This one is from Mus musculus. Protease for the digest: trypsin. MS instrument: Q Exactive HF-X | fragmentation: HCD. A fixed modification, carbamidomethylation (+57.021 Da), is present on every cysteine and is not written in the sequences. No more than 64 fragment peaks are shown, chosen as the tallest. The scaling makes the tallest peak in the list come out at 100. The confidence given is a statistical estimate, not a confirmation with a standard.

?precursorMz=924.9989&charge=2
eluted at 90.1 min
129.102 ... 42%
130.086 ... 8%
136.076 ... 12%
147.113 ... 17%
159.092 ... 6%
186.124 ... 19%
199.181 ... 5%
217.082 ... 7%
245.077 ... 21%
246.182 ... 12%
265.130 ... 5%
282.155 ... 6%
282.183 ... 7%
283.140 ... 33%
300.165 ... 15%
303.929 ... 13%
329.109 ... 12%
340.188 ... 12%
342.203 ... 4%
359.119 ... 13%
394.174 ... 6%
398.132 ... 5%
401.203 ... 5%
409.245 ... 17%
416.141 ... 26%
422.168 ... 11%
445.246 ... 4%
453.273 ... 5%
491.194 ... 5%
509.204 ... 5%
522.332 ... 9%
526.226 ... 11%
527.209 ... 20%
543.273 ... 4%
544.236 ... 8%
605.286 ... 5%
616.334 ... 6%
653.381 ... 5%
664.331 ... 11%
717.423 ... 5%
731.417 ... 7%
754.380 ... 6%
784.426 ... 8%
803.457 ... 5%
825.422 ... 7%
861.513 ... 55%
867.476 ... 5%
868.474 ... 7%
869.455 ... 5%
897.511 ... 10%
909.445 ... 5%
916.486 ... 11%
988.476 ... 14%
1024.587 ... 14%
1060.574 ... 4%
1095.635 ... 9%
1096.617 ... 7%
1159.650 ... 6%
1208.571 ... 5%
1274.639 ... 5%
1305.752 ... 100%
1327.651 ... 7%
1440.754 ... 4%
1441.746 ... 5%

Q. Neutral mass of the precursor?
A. The expression (m/z − 1.00728) × 2 evaluates to 1847.983 Da.

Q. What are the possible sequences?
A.
1) DENGKPLAYPLEIYVK, probability 0.90

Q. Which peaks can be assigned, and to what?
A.
147.113	y1
246.182	y2
409.245	y3
522.332	y4
861.513	y7
1024.587	y8
1305.752	y11
653.381	y11^2
717.423	y12^2
867.476	y15^2
245.077	b2
359.119	b3
416.141	b4
544.236	b5
754.380	b7
825.422	b8
988.476	b9
543.273	b10^2
1327.651	b12
664.331	b12^2
1440.754	b13
129.102	y1-H2O
130.086	y1-NH3
398.132	b4-H2O
526.226	b5-H2O
527.209	b5-NH3
217.082	a2
916.486	precursor-NH3^2
186.124	GK internal
282.183	PLA internal
300.165	NGK internal
340.188	PLE internal
445.246	PLAY internal
453.273	PLEI internal
616.334	PLEIY internal
136.076	Y immonium
1441.746	b13 13C

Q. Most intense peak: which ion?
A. m/z 1305.752 is identified as y11, representing the last 11 residues (PLAYPLEIYVK), charge 1+.

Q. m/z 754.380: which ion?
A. Peak at m/z 754.380, assigned b7: the first 7 residues (DENGKPL), charge 1+.